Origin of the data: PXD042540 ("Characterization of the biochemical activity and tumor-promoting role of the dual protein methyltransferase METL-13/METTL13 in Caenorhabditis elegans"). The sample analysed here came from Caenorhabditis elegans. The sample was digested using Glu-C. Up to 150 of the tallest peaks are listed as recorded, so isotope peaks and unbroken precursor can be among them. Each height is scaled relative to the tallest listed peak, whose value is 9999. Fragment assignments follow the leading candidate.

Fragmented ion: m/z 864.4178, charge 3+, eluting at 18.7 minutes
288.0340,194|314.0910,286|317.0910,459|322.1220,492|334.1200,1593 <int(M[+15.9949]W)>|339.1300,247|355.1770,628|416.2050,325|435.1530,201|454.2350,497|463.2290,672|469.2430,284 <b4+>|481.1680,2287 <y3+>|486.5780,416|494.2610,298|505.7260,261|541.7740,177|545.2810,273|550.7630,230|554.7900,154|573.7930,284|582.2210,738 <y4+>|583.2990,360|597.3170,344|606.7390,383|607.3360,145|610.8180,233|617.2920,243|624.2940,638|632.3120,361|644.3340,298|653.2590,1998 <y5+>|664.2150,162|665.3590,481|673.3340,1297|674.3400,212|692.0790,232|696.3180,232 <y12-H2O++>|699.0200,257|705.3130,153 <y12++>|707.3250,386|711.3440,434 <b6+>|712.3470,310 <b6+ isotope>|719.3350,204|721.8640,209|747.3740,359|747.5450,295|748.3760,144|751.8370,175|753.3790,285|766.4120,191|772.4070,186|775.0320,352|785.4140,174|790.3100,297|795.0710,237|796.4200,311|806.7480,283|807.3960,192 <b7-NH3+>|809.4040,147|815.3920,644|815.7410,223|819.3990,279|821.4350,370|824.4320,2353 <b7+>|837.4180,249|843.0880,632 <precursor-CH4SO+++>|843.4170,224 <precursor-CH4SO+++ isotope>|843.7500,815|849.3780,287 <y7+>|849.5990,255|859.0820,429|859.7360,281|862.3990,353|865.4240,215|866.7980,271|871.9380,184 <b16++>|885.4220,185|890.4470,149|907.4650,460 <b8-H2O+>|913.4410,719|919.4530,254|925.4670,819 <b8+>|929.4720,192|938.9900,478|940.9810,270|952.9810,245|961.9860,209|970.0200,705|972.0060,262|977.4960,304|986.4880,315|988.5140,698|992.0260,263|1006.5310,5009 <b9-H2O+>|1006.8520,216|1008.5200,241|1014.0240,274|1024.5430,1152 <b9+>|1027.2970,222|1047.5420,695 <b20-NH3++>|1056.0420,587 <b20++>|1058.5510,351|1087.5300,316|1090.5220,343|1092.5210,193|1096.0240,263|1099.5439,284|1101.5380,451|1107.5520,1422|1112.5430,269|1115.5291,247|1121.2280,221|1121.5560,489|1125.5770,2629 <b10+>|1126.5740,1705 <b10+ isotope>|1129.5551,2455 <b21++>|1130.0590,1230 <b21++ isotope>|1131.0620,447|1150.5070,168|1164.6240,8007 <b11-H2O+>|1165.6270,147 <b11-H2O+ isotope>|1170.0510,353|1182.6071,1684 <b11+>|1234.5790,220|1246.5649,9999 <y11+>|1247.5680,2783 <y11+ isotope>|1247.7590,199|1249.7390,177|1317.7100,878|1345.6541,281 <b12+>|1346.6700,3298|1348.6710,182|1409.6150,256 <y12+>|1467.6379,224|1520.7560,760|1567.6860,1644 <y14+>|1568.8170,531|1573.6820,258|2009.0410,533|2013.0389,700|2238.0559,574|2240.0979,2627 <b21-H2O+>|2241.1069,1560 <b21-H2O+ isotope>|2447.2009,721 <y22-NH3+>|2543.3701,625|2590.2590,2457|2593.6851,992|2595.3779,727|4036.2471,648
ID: [+26.0157]-TQVNQNITVTGYPGDKPVATM[+15.9949]WE
Confidence: fair
Other candidates: -